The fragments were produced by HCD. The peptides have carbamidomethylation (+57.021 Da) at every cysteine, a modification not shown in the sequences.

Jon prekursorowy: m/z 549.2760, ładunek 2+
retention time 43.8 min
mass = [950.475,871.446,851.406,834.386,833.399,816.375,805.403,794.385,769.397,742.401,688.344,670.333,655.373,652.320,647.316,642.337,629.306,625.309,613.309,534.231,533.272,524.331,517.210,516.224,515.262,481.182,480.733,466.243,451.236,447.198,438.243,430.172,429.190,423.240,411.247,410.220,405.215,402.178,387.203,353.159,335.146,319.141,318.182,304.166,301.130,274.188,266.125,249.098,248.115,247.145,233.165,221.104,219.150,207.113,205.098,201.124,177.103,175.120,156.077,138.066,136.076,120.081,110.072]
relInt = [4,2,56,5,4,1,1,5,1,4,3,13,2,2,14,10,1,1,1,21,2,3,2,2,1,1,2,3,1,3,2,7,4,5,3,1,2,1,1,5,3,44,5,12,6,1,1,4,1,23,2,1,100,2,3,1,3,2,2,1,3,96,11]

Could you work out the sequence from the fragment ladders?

The precursor, m/z 549.2760 with charge state 2+, has neutral mass 1096.537 Da.

The y series goes from the C-terminus, and its starting value is water plus a proton (19.018):
y2 319.141: +300.123 = tentatively H + Y, or N + W, order unknown
y3 447.198: +128.057 = Q
y4 534.231: +87.033 = S
y5 647.316: +113.085 = L/I
y6 794.385: +147.069 = F
y7 851.406: +57.021 = G
y8 950.475: +99.069 = V
From the final y ion to the whole peptide (MH+): 147.07 = F

b series, reading in from the N-terminus, initial value a proton (1.007):
b2 247.145: +246.138 = tentatively F + V, order unknown
b3 304.166: +57.021 = G
b4 451.236: +147.070 = F

From these steps alone: FVGFLSQ{300.123}. L = Leu or Ile.

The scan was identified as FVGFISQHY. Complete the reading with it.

The gap of 300.123 is HY, calculated 300.122.
Total: 1096.534 Da calculated, 1096.537 Da from the precursor.

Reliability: high, 99%
Interpreted peaks:
y2: 319.141
y3: 447.198
y4: 534.231
y5: 647.316
y6: 794.385
y7: 851.406
y8: 950.475
b2: 247.145
b3: 304.166
b4: 451.236
y2-H2O: 301.130
y3-H2O: 429.190
y3-NH3: 430.172
y4-H2O: 516.224
y4-NH3: 517.210
y5-H2O: 629.306
y7-H2O: 833.399
y7-NH3: 834.386
a2: 219.150
a4: 423.240
int. GF-CO: 177.103
int. IS: 201.124
int. GF: 205.098
int. QH: 266.125
int. GFI: 318.182
int. SQH-H2O: 335.146
int. SQH: 353.159
int. GFIS: 405.215
int. ISQH: 466.243
imm(H): 110.072
imm(F): 120.081
imm(Y): 136.076